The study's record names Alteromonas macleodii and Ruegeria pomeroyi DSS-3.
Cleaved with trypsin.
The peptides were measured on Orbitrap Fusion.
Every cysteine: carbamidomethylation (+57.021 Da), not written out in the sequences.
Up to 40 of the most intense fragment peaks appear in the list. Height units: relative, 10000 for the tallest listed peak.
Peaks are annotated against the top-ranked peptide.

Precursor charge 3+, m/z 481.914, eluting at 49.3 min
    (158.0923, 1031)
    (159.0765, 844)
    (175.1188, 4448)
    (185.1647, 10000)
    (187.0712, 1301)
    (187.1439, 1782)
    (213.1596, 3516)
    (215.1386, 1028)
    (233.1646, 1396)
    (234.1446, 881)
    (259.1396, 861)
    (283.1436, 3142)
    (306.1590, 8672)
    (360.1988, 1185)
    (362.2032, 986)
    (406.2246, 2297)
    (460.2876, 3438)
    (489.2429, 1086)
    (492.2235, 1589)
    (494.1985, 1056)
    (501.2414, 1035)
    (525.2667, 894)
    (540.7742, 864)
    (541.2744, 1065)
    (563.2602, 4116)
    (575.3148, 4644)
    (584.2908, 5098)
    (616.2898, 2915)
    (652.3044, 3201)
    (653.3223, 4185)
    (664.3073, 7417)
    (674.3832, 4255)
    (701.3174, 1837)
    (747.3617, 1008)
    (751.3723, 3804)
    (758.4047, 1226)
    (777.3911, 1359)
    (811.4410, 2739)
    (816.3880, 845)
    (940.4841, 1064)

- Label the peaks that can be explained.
  y1 +R at 175.12, y4 +AIT at 460.29, y5 +D at 575.31, y6 +V at 674.38, y7 +H at 811.44, y7^2 at 406.22, y8 +E at 940.48, y11^2 +SGM[+15.9949] at 616.29, b2 +VI at 213.16, y1-NH3 at 158.09, y2-NH3 at 259.14, y11-CH4SO^2 at 584.29, a2 at 185.16, int(DA-CO) at 159.08, int(DA) at 187.07, int(IT-CO) at 187.14, int(IT) at 215.14

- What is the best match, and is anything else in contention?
  VISGM[+15.9949]EHVDAITR (high, 99%)

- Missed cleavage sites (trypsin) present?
  No, none.

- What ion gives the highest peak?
  That peak, m/z 185.1647, is a2: the first 2 residues (VI), charge 1+, minus CO.